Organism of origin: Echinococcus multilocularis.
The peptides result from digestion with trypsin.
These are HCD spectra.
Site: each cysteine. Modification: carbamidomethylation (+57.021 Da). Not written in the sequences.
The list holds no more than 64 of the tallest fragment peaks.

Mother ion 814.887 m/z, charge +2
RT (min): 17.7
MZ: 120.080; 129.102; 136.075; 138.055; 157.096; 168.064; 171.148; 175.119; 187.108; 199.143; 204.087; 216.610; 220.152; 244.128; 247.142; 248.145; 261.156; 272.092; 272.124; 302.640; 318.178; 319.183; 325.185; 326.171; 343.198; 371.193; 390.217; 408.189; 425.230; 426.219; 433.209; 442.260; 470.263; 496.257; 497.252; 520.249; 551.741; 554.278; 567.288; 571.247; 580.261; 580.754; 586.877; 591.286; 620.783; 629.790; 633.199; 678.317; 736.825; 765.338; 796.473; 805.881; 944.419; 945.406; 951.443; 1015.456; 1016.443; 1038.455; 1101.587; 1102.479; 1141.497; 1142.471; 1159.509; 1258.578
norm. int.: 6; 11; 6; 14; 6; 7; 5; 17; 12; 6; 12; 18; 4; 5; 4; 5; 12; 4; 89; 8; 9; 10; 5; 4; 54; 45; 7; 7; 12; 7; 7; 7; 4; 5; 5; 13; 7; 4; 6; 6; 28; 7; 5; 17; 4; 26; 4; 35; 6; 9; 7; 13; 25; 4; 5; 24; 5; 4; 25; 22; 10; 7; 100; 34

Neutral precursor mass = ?
Taking the proton mass 1.00728 off the m/z and then multiplying by 2 gives 1627.759 Da.

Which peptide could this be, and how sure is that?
{"VGDVVGSAEHSASGSNR": "very strong"}

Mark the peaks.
[(175.119, "y1+"), (433.209, "y4+"), (520.249, "y5+"), (591.286, "y6+"), (678.317, "y7+"), (408.189, "y8++"), (944.419, "y9+"), (1015.456, "y10+"), (1102.479, "y11+"), (551.741, "y11++"), (1159.509, "y12+"), (580.261, "y12++"), (1258.578, "y13+"), (629.790, "y13++"), (736.825, "y15++"), (765.338, "y16++"), (157.096, "b2+"), (272.124, "b3+"), (371.193, "b4+"), (470.263, "b5+"), (951.443, "b10+"), (1141.497, "y12-H2O+"), (1142.471, "y12-NH3+"), (571.247, "y12-H2O++"), (620.783, "y13-H2O++"), (129.102, "a2+"), (244.128, "a3+"), (343.198, "a4+"), (805.881, "prec-H2O++"), (171.148, "VV-CO internal"), (199.143, "VV internal")]

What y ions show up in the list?
y1, y4, y5, y6, y7, y8, y9, y10, y11, y12, y13, y15 and y16.

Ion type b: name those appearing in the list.
b2, b3, b4, b5 and b10.

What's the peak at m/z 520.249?
The peak at m/z 520.249 belongs to y5+, i.e. the last 5 residues (SGSNR), charge 1+.

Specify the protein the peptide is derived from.
Phospholipase A 2 activating protein (EmuJ_000477800, A0A068XZ89), residues 374 to 390.